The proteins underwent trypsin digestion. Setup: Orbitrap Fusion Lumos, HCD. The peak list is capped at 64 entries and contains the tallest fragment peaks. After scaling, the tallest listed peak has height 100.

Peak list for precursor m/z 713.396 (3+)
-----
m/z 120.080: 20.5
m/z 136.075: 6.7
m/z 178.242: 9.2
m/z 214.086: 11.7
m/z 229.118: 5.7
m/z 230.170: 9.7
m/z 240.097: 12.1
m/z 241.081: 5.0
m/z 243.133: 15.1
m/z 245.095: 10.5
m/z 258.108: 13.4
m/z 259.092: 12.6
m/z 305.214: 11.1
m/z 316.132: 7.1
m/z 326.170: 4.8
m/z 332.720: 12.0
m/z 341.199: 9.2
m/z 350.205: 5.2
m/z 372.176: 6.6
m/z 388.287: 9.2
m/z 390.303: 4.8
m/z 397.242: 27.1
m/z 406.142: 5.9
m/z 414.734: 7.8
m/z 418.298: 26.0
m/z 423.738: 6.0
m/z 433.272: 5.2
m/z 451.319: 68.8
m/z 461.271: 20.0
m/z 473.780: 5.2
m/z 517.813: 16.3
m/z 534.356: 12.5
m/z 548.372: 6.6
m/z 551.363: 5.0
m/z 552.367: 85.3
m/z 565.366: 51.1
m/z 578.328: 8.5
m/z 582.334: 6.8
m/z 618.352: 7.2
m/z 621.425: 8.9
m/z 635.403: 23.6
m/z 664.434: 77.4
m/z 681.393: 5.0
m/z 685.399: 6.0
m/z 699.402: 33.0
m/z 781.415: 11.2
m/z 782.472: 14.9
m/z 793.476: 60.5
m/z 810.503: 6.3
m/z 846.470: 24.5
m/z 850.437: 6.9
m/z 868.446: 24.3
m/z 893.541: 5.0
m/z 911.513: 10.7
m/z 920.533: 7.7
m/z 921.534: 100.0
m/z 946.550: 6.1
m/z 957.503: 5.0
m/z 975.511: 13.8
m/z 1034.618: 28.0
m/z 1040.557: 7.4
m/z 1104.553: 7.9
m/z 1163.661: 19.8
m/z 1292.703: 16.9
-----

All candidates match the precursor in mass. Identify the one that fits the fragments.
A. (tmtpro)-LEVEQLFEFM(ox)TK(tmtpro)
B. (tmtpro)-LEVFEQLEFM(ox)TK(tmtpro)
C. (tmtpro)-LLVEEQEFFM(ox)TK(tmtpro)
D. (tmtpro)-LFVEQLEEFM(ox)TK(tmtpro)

Option: D; peptide: (tmtpro)-LFVEQLEEFM(ox)TK(tmtpro). b and y ions that find a matching peak: 10 for A, 11 for B, 8 for C and 16 for D.

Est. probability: 99%
Assignments: {"451.32": "y1+ +K(tmtpro)", "552.37": "y2+ +T", "699.40": "y3+ +M(ox)", "350.21": "y3++", "846.47": "y4+ +F", "423.74": "y4++", "975.51": "y5+ +E", "1104.55": "y6+ +E", "418.30": "b1+ +(tmtpro)-L", "565.37": "b2+ +F", "664.43": "b3+ +V", "793.48": "b4+ +E", "921.53": "b5+ +Q", "1034.62": "b6+ +L", "1163.66": "b7+ +E", "1292.70": "b8+ +E", "534.36": "y2-H2O+", "635.40": "y3-CH4SO+", "681.39": "y3-H2O+", "341.20": "y3-H2O++", "782.47": "y4-CH4SO+", "414.73": "y4-H2O++", "911.51": "y5-CH4SO+", "957.50": "y5-H2O+", "1040.56": "y6-CH4SO+", "390.30": "a1+", "893.54": "a5+", "229.12": "VE internal", "240.10": "EQ-H2O internal", "241.08": "EE-H2O internal", "243.13": "LE internal", "258.11": "EQ internal", "259.09": "EE internal", "372.18": "LEE internal", "120.08": "immonium F", "305.21": "cleaved tag"}